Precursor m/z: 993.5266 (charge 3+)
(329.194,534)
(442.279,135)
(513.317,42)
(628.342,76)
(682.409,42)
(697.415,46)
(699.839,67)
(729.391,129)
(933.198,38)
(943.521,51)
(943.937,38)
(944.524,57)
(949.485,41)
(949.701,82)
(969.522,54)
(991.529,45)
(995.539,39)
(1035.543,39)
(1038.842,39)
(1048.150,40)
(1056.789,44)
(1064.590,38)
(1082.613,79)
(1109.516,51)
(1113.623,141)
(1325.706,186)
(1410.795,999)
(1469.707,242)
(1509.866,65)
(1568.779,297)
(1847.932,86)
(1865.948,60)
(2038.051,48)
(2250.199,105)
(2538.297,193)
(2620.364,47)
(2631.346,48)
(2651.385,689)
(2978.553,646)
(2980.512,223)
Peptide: MLISSEDVLHSWAVPSLGLK[+86.0368]TDAIPGR 40%
Identified fragments: y3 at 329.194 | y4 at 442.279 | y5 at 513.317 | y6 at 628.342 | PSLGLK[+86.0368] internal at 682.409 | b12++ at 699.839 | y7 at 729.391 | y8 at 943.521 | y8 13C at 944.524 | y10 at 1113.623 | b24++ at 1325.706 | y13 at 1410.795 | b13 at 1469.707 | y14 at 1509.866 | b14 at 1568.779 | b17-H2O at 1847.932 | b17 at 1865.948 | b20 at 2250.199 | p at 2978.553

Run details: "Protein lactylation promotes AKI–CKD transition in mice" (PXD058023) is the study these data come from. This sample is of Mus musculus origin. The sample: material: kidney. The proteins underwent trypsin digestion. Mass spectrometer used: timsTOF Pro. Fragment peaks have been charge-reduced to 1+ wherever their charge could be determined.